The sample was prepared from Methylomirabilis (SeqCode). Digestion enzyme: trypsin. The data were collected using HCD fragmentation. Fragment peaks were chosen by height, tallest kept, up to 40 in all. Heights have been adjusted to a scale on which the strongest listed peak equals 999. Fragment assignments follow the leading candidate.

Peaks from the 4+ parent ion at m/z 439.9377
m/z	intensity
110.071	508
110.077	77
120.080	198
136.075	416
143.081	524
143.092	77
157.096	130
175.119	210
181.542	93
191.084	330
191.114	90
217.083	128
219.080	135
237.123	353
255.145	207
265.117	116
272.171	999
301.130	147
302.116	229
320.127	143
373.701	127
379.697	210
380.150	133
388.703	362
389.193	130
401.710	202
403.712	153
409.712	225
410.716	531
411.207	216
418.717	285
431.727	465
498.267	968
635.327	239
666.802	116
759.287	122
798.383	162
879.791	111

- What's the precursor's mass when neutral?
  Result 1755.722 Da; calc: (m/z − 1.00728) × 4.

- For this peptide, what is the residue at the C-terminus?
  It is arginine (R).

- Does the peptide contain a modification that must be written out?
  No reportable modification.

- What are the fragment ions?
    110.071 imm(H)
  136.075 imm(Y)
  175.119 y1
  191.084 a2
  217.083 int. DT
  219.080 b2
  237.123 int. TY-CO
  255.145 y2-NH3
  265.117 int. TY
  272.171 y2
  301.130 int. YH
  302.116 b3-H2O
  320.127 b3
  498.267 y4
  635.327 y5
  798.383 y6

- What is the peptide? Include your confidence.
  SMTYDTMEYHPEPR - 99%